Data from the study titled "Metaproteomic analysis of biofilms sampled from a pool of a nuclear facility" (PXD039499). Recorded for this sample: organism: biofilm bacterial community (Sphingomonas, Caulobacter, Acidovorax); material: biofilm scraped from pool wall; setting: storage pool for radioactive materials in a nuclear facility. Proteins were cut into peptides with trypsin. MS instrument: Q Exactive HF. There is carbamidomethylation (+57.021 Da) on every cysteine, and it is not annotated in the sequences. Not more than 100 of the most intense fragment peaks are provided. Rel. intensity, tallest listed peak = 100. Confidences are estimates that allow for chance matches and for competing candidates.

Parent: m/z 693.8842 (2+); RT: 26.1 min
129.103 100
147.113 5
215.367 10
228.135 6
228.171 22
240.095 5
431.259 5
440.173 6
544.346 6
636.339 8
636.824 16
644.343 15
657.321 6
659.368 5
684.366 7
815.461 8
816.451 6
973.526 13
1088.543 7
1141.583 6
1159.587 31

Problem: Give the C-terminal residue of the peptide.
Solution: Lysine, written K.

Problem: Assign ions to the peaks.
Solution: y1-18 = 129.103, y1 = 147.113, b2 = 228.171, y4 = 431.259, y5 = 544.346, y13^2+ = 644.343, y6 = 659.368, y8 = 815.461, y10 = 973.526, y11 = 1088.543, b12 = 1141.583, y12 = 1159.587

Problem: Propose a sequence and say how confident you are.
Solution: VKADGTGVDLANVK (99%)

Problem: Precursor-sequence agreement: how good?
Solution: Theoretical m/z = 693.8830, thus error = +1.7 ppm.

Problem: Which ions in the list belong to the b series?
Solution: b2 and b12.

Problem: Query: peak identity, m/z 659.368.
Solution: The peak at m/z 659.368 is y6: the last 6 residues (DLANVK), charge 1+.